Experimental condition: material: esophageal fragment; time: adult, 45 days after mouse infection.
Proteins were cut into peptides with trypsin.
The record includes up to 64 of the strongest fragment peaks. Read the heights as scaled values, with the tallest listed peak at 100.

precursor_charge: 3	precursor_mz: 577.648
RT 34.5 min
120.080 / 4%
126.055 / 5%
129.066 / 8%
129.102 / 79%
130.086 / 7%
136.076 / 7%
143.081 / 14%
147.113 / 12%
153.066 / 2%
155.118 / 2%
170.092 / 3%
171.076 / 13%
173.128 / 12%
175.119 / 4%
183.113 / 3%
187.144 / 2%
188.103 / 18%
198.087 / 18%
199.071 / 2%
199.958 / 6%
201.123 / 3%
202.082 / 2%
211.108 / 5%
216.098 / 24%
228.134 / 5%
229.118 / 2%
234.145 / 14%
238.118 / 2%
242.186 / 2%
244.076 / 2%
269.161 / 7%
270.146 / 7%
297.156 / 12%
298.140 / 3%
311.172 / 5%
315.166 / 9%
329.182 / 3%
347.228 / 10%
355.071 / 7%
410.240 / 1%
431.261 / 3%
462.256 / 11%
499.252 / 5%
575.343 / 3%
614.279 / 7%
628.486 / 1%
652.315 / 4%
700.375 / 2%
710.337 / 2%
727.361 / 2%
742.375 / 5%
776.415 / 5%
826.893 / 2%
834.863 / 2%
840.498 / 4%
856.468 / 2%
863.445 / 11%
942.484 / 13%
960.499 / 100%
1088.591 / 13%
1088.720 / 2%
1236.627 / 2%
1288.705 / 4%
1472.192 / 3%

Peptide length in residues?
Residue count: 16.

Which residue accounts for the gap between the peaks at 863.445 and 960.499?
The residue matching the gap of 97.054 is proline (P), residue mass 97.053.

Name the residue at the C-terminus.
Lysine, K.

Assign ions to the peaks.
y1 +K: 147.11
y2 +S: 234.15
y3 +L: 347.23
y4 +D: 462.26
y5 +I: 575.34
y7 +SN: 776.42
y8 +S: 863.45
y9 +P: 960.50
y10 +K: 1088.59
y12 +SI: 1288.71
b2 +NT: 216.10
b3 +V: 315.17
y1-H2O: 129.10
y1-NH3: 130.09
y9-H2O: 942.48
y13-NH3 2+: 700.38
b2-H2O: 198.09
b2-NH3: 199.07
b3-H2O: 297.16
b3-NH3: 298.14
a2: 188.10
int TV-CO: 173.13
int TV-H2O: 183.11
int TV: 201.12
int SN: 202.08
int VQ: 228.13
int ID: 229.12
int IK: 242.19
int TVQ-H2O: 311.17
int TVQ: 329.18
int PSSNI: 499.25
int PSSNID: 614.28

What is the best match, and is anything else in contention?
NTVQSIKPSSNIDLSK
Match probability: 0.99
Other candidates: n/a

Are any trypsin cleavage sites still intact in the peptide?
Zero.